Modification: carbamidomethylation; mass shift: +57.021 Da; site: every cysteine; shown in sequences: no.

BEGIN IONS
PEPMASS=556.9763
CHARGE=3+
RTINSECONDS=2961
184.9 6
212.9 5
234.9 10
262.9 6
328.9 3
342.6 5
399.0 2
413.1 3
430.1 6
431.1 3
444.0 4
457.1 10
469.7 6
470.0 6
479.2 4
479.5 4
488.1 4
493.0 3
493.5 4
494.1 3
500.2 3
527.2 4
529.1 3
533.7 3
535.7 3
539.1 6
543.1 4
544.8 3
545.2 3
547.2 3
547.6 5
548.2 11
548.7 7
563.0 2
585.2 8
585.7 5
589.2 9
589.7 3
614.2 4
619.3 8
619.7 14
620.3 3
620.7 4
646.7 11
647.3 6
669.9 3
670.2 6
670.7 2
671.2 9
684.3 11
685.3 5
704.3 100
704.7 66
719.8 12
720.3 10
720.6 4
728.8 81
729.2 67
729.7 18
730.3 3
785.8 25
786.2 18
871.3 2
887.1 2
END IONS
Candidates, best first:
1. VIDTAVATDAHTLTIK 99%
Elemental formula: C73H125N19O25; Error: -1.4 ppm; Backbone bonds with an ion: 4 of 15; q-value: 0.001; Precursor neutral mass: 1667.907 Da; Order not shown by the fragments: T4-H11, T12-K16
Interpreted peaks: y13^2 671.2, y14^2 728.8, y15^2 785.8, b11^2 548.2, b12-18^2 589.2, y14-18^2 or y14-17^2 720.3

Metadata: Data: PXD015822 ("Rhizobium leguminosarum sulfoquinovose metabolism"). The sample comes from Rhizobium cf. leguminosarum. Experimental condition: material: whole cell lysate; treatment: sulfoquinovose. Proteolysis was carried out with trypsin. Instrument: LTQ Orbitrap Elite; fragmentation: CID. Fragments were measured at unit resolution, so match them within 0.5 m/z.